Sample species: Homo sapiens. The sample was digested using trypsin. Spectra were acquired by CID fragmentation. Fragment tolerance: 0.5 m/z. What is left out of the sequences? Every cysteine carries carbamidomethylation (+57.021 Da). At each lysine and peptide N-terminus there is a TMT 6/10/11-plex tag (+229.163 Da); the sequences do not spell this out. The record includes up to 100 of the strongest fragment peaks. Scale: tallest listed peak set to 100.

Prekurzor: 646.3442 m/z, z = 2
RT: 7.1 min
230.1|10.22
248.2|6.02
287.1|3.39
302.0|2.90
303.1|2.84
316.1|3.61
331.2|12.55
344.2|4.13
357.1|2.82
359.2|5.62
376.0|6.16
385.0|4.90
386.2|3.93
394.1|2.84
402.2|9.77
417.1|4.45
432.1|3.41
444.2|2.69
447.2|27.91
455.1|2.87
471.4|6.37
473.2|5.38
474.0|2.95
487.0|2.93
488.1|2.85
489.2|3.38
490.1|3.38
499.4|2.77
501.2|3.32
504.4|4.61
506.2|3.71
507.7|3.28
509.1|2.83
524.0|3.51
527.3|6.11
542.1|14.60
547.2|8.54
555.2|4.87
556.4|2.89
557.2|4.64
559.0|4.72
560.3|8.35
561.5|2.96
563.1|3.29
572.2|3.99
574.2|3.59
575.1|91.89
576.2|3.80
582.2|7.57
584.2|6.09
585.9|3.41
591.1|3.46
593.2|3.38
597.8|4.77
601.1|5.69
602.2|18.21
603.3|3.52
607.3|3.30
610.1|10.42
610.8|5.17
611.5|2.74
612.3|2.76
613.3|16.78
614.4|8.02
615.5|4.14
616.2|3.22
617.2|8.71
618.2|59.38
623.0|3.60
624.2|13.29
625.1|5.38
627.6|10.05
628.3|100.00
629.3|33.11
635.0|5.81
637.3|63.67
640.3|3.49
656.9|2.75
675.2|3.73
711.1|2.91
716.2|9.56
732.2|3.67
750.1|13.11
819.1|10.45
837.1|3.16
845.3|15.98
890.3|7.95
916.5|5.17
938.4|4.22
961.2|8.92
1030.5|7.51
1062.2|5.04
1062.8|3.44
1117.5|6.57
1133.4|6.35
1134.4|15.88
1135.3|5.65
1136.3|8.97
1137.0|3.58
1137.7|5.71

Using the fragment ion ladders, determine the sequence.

Precursor (2+) at m/z 646.3442: neutral mass 1290.674 Da.

y series, reading in from the C-terminus, initial value water plus a proton (19.018):
y? 376.0: +357.0 = perhaps K(+229.16)
y? 447.2: +71.2 = A
y? 675.2: +228.0 = perhaps D + L/I, or E + V, or M + P, or N + N (order unknown)
y? 732.2: +57.0 = G
y? 819.1: +86.9 = S
y? 890.3: +71.2 = A
y? 961.2: +70.9 = A
Last y ion to MH+: 330.5 = T with the terminal +229.16

b series (read from the N-terminus; start 1.007, a proton):
b1 331.2: +330.2 = T with the terminal +229.16
b2 402.2: +71.0 = A
b3 473.2: +71.0 = A
b4 560.3: +87.1 = S
b5 617.2: +56.9 = G
b6 716.2: +99.0 = V
b7 845.3: +129.1 = E
b8 916.5: +71.2 = A
b9 1030.5: +114.0 = N
b10 1117.5: +87.0 = S
From the end of the b ladder to the whole peptide (MH+, less water): 156.2 = R

Sequence matched: TAASGVEANSR (theoretical mass 1290.673 Da).

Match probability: 99%
Interpreted peaks: b1 = 331.2 | y3 = 376.0 | b2 = 402.2 | y4 = 447.2 | b3-H2O = 455.1 | b3 = 473.2 | b4-H2O = 542.1 | b4 = 560.3 | b5 = 617.2 | prec-H2O++ = 637.3 | y6 = 675.2 | b6 = 716.2 | y7 = 732.2 | y8 = 819.1 | b7 = 845.3 | y9 = 890.3 | b8 = 916.5 | y10 = 961.2 | b9 = 1030.5 | b10 = 1117.5